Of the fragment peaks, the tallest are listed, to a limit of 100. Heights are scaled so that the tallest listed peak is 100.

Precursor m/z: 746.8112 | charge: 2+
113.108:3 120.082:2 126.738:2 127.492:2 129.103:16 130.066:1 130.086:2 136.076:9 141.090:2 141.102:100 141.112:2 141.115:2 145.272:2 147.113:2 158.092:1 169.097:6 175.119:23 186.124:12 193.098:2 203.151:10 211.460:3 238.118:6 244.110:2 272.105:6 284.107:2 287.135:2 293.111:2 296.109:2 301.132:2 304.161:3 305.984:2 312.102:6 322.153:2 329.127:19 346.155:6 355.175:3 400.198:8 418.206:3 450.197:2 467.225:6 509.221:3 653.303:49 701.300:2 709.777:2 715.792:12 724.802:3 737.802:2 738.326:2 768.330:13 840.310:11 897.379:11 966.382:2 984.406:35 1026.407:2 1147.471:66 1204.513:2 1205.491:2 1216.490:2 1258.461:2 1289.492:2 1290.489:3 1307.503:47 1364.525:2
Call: [+57.0215]-KC[+57.0215]YSEDWYER
Confidence: about even
Could also be: K[+57.0215]C[+57.0215]YSEDWYER (less likely)
Fragment annotation (best match): 175.119 [y1], 304.161 [y2], 467.225 [y3], 653.303 [y4], 768.330 [y5], 897.379 [y6], 984.406 [y7], 1147.471 [y8], 1307.503 [y9], 186.124 [b1], 346.155 [b2], 509.221 [b3], 1026.407 [b7], 158.092 [y1-NH3], 287.135 [y2-NH3], 450.197 [y3-NH3], 1289.492 [y9-H2O], 329.127 [b2-NH3], 737.802 [precursor-H2O++], 293.111 [YE internal], 136.076 [imm(Y)], 1290.489 [y9-H2O isotope]

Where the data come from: Sample origin: Clostridioides difficile 630. Sample details: strain: 630; material: spores; extract: total spore proteins, urea 8 M. Proteolysis was carried out with trypsin. Instrument and fragmentation method: Q Exactive HF, HCD.